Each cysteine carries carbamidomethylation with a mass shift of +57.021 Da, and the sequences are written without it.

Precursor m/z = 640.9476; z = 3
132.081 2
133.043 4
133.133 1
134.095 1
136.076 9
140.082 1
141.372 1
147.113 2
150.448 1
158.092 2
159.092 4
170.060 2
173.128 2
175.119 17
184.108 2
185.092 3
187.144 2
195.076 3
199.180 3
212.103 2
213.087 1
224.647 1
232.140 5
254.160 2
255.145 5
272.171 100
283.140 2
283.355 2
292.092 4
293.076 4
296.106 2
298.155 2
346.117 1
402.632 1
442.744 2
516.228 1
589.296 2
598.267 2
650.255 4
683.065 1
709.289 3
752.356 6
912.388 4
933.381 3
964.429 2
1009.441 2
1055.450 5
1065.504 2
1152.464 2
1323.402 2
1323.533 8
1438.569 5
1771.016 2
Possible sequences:
1) NPDGDRAPWCYTTDPR - 0.90
Formula: C81H117N25O28S; Precursor error: -0.6 ppm; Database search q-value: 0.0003
Peak annotations: immonium C(cam) 133.043, immonium Y 136.076, y1-NH3 158.092, immonium W 159.092, y1 175.119, a2 184.108, int. PD-CO 185.092, b2-NH3 195.076, b2 212.103, int. PD 213.087, y2-H2O 254.160, y2-NH3 255.145, y2 272.171, y5 589.296, y9 2+ 598.267, b7-NH3 709.289, y6 752.356, y7 912.388, b9 1009.441

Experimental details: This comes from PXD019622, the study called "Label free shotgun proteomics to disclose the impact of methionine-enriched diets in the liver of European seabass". Derived from Dicentrarchus labrax. Recorded for this sample: material: liver; time: 85 days of feeding. Protease used: trypsin. Data acquired on Q Exactive.